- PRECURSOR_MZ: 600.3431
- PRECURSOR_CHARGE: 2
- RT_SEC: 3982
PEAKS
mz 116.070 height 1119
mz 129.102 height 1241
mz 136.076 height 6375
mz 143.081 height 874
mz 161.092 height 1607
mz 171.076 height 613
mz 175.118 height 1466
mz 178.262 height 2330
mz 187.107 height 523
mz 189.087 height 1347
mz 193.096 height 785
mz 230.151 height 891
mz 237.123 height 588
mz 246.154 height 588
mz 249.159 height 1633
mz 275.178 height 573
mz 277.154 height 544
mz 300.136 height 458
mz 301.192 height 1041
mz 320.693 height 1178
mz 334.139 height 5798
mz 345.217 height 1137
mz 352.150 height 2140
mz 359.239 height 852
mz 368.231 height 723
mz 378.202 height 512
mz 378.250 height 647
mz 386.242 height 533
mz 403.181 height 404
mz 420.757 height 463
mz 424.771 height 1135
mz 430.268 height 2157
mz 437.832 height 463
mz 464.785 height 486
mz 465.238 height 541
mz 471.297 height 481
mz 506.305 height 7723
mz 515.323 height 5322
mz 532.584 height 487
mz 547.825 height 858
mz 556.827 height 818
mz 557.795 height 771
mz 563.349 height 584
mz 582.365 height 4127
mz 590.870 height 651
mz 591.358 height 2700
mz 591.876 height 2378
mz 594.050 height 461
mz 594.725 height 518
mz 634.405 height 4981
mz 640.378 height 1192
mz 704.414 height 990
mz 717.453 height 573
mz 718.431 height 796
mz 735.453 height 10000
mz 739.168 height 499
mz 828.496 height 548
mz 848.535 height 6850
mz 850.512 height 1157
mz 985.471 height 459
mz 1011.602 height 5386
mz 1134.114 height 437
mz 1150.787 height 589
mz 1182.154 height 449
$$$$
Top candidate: STYLTKFIAR (firm)
Calculated mass: 1198.6710 Da; Precursor error: +0.5 ppm; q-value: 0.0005; Protein: Pre-mRNA-splicing factor SYF1 (XAB2, Q9HCS7); Residues: 558-567; Measured neutral mass: 1198.672 Da
Ions assigned:
- imm Y, 136.076
- a2, 161.092
- b2-H2O, 171.076
- y1, 175.118
- b2, 189.087
- internal-TK, 230.151
- y2, 246.154
- internal-YL-CO, 249.159
- internal-YL, 277.154
- b3-H2O, 334.139
- b3, 352.150
- y3, 359.239
- y6²⁺, 368.231
- internal-TYL, 378.202
- y7²⁺, 424.771
- b4, 465.238
- y4, 506.305
- y9-H2O²⁺, 547.825
- y9²⁺, 556.827
- y5, 634.405
- y6-NH3, 718.431
- y6, 735.453
- y7, 848.535
- y8, 1011.602

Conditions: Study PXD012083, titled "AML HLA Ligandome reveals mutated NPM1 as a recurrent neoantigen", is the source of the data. In terms of species, the sample is from Homo sapiens. Conditions of this sample: clinical group: acute myeloid leukemia; extract: HLA-bound peptides (immunoprecipitation). The peptides went into the measurement without being digested by a protease. Fragmented by HCD.